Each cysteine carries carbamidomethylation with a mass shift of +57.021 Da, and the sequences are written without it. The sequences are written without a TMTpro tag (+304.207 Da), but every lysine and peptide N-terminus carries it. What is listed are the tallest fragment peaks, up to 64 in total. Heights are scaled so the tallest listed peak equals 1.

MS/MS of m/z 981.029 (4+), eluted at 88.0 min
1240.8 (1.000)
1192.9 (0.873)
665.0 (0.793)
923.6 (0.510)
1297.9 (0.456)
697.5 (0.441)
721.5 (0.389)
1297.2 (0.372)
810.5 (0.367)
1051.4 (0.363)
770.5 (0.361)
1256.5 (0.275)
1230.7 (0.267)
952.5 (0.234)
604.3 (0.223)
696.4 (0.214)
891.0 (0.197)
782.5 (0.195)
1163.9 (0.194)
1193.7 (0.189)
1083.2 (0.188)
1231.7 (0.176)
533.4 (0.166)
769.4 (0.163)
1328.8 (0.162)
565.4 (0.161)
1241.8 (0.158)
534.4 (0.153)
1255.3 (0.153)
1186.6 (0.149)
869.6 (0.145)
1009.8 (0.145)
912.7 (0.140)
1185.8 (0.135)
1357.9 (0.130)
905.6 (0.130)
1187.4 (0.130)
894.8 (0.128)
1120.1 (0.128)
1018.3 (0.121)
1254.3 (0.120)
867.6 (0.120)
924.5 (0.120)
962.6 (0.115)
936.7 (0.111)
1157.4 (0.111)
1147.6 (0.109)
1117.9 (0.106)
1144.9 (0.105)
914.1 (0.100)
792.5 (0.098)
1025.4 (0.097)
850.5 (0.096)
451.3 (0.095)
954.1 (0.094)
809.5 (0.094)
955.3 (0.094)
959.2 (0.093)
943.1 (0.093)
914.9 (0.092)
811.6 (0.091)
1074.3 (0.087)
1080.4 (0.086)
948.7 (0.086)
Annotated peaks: 1240.8 b15²⁺; 665.0 y9²⁺; 721.5 y10²⁺; 1297.2 b16²⁺; 1051.4 b21³⁺; 770.5 y4; 1083.2 b12²⁺; 1328.8 y9; 565.4 b2; 869.6 y5; 1357.9 y20²⁺; 905.6 y20³⁺; 1147.6 b13²⁺; 451.3 y1; 1074.3 y16²⁺ or b12-H2O²⁺
Suggested sequence: FIPLKPCFYQDFEADIPPQHVSMTK, 0.99
Modified residues: only the fixed ones
Chemical formula: C164[13C]21H281N35[15N]6O47S2
Cleavages seen: 9 of 24
Species: Homo sapiens

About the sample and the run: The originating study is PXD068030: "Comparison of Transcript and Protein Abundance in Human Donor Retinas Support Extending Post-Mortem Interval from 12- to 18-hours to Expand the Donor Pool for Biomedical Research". The sample was taken from Homo sapiens. Experimental condition: material: retina (macular punch inferior to fovea); mixed in multiplex: post-mortem interval 12 h and 18 h, 7 donors; fraction: high pH fraction 40% acetonitrile. Proteins were digested with trypsin. Acquired on Orbitrap Eclipse with CID. Fragment masses are of low resolution, good to about 0.5 m/z.